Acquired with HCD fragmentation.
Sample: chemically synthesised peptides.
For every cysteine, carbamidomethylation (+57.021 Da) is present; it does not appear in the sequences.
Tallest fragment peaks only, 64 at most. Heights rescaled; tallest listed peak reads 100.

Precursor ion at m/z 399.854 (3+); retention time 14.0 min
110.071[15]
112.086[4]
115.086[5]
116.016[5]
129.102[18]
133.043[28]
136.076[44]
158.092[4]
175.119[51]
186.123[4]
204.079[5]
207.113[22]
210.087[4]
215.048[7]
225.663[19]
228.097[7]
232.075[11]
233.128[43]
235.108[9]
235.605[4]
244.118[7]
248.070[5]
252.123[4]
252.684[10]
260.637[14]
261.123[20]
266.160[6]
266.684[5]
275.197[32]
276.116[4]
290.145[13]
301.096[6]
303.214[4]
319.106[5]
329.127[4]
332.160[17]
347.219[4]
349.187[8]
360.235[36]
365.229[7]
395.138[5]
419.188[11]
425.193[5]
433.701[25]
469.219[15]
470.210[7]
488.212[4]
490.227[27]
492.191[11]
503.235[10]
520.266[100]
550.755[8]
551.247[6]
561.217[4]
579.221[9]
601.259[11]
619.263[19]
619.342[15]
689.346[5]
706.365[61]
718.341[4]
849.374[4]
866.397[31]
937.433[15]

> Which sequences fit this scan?
1) PYACSVCGKR, 99%

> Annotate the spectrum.
175.119 = y1, 303.214 = y2, 360.235 = y3, 520.266 = y4, 260.637 = y4++, 706.365 = y6, 866.397 = y7, 433.701 = y7++, 937.433 = y8, 469.219 = y8++, 550.755 = y9++, 261.123 = b2, 332.160 = b3, 492.191 = b4, 579.221 = b5, 158.092 = y1-NH3, 503.235 = y4-NH3, 252.123 = y4-NH3++, 849.374 = y7-NH3, 425.193 = y7-NH3++, 561.217 = b5-H2O, 233.128 = a2, 186.123 = int GK, 204.079 = int AC-CO, 207.113 = int YA-CO, 232.075 = int AC, 235.108 = int YA, 248.070 = int CS, 301.096 = int ACS-H2O, 319.106 = int ACS, 395.138 = int YAC, 112.086 = immonium R-NH3, 133.043 = immonium C(cam), 136.076 = immonium Y

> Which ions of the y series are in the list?
y1, y2, y3, y4, y6, y7, y8 and y9.

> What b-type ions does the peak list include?
b2, b3, b4 and b5.

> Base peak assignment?
Peak m/z 520.266 -> y4: the last 4 residues (CGKR), charge 1+.

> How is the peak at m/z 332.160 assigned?
m/z 332.160, ion b3, the first 3 residues (PYA), charge 1+.